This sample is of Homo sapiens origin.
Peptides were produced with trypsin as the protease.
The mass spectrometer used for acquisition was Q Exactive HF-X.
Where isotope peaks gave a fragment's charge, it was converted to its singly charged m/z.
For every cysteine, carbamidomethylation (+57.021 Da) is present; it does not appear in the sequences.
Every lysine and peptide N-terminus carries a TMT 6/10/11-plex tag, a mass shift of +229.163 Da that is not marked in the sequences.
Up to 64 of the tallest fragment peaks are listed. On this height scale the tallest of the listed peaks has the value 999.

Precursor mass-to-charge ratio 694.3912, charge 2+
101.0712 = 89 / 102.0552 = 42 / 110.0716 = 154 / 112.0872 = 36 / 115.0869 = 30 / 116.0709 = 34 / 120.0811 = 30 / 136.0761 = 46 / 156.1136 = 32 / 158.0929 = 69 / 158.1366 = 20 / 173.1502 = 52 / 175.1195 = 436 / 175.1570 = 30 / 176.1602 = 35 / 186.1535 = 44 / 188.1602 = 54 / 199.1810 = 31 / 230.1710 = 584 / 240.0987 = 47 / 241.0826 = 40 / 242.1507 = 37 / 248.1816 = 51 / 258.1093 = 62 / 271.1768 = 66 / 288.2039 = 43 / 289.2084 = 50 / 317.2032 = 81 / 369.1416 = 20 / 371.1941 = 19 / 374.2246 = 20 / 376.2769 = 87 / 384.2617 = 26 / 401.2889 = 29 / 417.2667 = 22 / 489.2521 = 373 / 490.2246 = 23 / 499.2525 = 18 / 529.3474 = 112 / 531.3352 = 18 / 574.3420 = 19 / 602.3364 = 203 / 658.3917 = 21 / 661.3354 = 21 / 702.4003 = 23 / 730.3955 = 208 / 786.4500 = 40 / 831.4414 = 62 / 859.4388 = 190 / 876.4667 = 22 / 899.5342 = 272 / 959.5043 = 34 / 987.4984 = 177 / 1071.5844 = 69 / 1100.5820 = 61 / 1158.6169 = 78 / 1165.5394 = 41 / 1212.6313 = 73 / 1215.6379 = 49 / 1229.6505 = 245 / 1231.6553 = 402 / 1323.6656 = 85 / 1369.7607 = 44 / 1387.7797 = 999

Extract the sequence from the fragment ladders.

At charge 2+, a precursor m/z of 694.3912 gives a neutral mass of 1386.768 Da.

y series (read from the C-terminus; start 19.018, water plus a proton):
y1 175.1195: +156.1017 = R
y2 288.2039: +113.0844 = L/I
y3 401.2889: +113.0850 = L/I
y4 529.3474: +128.0585 = Q
y5 658.3917: +129.0443 = E
y6 786.4500: +128.0583 = Q
y7 899.5342: +113.0842 = L/I
y9 1071.5844: +172.0502 = possibly D + G
From the last y ion to the whole peptide (MH+): 316.19 = S with the terminal +229.16

The b ladder begins at 1.007 (a proton) and is read from the N-terminus:
b1 317.2032: +316.1959 = S with the terminal +229.16
b2 374.2246: +57.0214 = G
b3 489.2521: +115.0275 = D
b4 602.3364: +113.0843 = L/I
b5 730.3955: +128.0591 = Q
b6 859.4388: +129.0433 = E
b7 987.4984: +128.0596 = Q
b8 1100.5820: +113.0836 = L/I
MH+ minus water minus the last b ion: 269.18 = possibly L/I + R

The matching sequence is SGDIQEQLIR, which has a calculated mass of 1386.767 Da. The mass differences alone cannot distinguish L from I.

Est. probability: 99%
Annotation: 175.1195 [y1]; 288.2039 [y2]; 401.2889 [y3]; 529.3474 [y4]; 658.3917 [y5]; 786.4500 [y6]; 899.5342 [y7]; 1071.5844 [y9]; 317.2032 [b1]; 374.2246 [b2]; 489.2521 [b3]; 602.3364 [b4]; 730.3955 [b5]; 859.4388 [b6]; 987.4984 [b7]; 1100.5820 [b8]; 158.0929 [y1-NH3]; 271.1768 [y2-NH3]; 384.2617 [y3-NH3]; 289.2084 [a1]; 574.3420 [a4]; 702.4003 [a5]; 831.4414 [a6]; 959.5043 [a7]; 1387.7797 [precursor]; 371.1941 [int IQE]; 499.2525 [int IQEQ]; 101.0712 [immonium Q]; 102.0552 [immonium E]; 112.0872 [immonium R-NH3]; 230.1710 [tag ion]